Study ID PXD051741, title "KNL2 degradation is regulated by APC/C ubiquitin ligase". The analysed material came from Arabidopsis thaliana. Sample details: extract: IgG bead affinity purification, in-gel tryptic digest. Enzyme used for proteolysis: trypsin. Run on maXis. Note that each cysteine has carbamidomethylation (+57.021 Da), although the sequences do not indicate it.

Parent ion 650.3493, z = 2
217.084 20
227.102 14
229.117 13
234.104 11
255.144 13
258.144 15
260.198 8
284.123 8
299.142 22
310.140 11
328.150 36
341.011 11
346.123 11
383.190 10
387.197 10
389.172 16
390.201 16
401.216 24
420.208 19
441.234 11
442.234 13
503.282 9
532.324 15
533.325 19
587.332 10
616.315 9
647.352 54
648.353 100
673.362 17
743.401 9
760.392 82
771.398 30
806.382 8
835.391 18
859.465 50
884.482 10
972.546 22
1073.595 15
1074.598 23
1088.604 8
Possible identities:
1) PETLVSSGKPER | 99%
Molecular formula: C55H94N16O20
Precursor error: +0.8 ppm
Intensity explained: 34%
Bond coverage: 6 of 11
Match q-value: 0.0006
Precursor neutral mass: 1298.684 Da
Peptide ends: one end was not made by the enzyme
Stretches of unproven order: P1-E2, S7-K9, P10-R12
Identified fragments: 760.39 (y7); 859.47 (y8); 328.15 (b3); 401.22 (y3); 972.55 (y9); 673.36 (y6); 1073.60 (y10); 227.10 (b2); 310.14 (b3-H2O); 441.23 (b4)